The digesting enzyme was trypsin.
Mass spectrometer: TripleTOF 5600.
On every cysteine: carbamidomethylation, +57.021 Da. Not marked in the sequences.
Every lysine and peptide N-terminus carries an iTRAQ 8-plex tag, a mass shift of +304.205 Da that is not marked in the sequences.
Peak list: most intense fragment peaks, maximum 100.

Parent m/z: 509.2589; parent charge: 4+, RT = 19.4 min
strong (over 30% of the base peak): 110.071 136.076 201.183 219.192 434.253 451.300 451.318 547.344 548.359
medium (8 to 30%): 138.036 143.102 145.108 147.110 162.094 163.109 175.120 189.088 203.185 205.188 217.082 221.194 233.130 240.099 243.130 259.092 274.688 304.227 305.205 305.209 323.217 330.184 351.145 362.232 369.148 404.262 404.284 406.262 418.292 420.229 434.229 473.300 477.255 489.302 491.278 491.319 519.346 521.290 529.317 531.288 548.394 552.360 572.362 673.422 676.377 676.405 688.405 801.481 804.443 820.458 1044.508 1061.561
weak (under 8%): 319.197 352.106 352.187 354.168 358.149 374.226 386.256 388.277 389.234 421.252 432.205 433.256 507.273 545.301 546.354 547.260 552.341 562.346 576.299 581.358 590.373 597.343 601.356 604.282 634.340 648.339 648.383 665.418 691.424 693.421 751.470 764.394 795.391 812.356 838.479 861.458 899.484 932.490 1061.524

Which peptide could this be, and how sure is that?
ELEQQEYFDPK
ID confidence: high
Close rivals: n/a

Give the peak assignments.
136.076 Imm-Y, 274.688 y2^2+, 305.209 tag ion, 406.262 a1, 434.253 b1, 451.318 y1, 519.346 a2, 547.344 b2, 648.383 a3, 676.377 b3, 804.443 b4, 932.490 b5, 1044.508 b6-NH3, 1061.524 b6

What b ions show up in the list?
b1, b2, b3, b4, b5 and b6.